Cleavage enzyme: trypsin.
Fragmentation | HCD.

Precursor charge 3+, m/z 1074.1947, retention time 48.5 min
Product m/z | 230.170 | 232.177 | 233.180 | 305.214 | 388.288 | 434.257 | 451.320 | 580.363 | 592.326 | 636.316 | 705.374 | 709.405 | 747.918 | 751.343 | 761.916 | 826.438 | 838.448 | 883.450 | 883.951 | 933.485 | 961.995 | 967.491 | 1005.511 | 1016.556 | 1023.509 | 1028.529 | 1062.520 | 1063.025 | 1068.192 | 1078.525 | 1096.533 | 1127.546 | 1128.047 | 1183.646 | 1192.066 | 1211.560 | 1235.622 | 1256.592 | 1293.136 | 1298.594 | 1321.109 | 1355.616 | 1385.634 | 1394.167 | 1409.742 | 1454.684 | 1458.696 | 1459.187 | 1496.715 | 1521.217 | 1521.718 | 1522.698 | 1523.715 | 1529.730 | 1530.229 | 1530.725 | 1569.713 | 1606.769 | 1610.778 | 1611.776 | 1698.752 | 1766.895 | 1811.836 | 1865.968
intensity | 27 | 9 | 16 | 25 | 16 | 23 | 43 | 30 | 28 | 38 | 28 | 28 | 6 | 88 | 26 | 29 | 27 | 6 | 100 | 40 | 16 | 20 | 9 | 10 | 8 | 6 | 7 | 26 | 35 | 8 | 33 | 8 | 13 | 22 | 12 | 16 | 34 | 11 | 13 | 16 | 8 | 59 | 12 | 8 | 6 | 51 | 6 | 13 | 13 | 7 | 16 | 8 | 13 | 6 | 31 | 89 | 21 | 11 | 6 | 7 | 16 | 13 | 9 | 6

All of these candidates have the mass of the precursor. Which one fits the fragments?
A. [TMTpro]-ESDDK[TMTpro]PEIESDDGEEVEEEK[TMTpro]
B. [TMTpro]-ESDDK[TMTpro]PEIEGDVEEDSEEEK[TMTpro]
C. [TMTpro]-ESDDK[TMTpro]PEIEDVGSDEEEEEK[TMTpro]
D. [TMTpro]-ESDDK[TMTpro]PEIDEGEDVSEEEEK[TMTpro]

Option: C; peptide: [TMTpro]-ESDDK[TMTpro]PEIEDVGSDEEEEEK[TMTpro].

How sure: 99%
Explained peaks: b10^2 883.951, b4 751.343, y9 1355.616, y10 1454.684, y1 451.320, b11^2 933.485, b3 636.316, parent-18^3 1068.192, y16^2 1235.622, y6 1096.533, y2 580.363, b9^2 826.438, b7^2 705.374, y3 709.405, b5^2 592.326, y4 838.448, b14^2 1063.025, b8^2 761.916, cleaved tag 305.214, b1 434.257, b5 1183.646, y11 1569.713, y5 967.491, y7 1211.560, y12 1698.752, y8 1298.594, b12^2 961.995, b15^2+i 1128.047, y17^2 1293.136, b10 1766.895, b16^2 1192.066, b19^2 1385.634, b17^2 1256.592, y13 1811.836, b13^2 1005.511, b15^2 1127.546, y19^2 1394.167, y6-18 1078.525, b18^2 1321.109, b7 1409.742, b11 1865.968